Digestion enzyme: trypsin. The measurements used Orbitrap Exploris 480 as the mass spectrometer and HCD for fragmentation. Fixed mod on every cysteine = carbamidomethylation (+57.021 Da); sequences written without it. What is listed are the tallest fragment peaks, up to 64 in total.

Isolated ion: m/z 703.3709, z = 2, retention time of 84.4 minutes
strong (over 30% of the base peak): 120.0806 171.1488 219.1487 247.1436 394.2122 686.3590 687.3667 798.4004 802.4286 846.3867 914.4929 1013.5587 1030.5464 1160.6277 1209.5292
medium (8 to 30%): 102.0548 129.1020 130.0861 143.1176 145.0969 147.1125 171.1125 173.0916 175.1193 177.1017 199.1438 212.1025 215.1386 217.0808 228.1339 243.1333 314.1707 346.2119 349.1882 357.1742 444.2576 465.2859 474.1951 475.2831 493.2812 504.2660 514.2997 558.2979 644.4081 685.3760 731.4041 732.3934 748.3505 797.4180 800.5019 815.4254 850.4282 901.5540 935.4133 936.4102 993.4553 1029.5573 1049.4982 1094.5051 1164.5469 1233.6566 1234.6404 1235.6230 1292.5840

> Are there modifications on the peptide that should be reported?
The answer is no.

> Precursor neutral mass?
It is 1404.727 Da, since (m/z − 1.00728) × 2 gives that value.

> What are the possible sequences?
ATGFNIANIDLEK (secure, 99%)

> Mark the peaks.
imm(E): 102.0548
imm(F): 120.0806
y1-H2O: 129.1020
y1-NH3: 130.0861
a2: 145.0969
y1: 147.1125
b2: 173.0916
b3-H2O: 212.1025
b5-NH3: 474.1951
y4: 504.2660
y7: 802.4286
y9: 1029.5573
y11: 1233.6566
Another precursor seems to contribute: FVFVVQPDNTLK (2+, m/z 703.88): b2 247.1436, b3 394.2122, b4 493.2812, y6 687.3667, y7 815.4254, y8 914.4929, y9 1013.5587, y10 1160.6277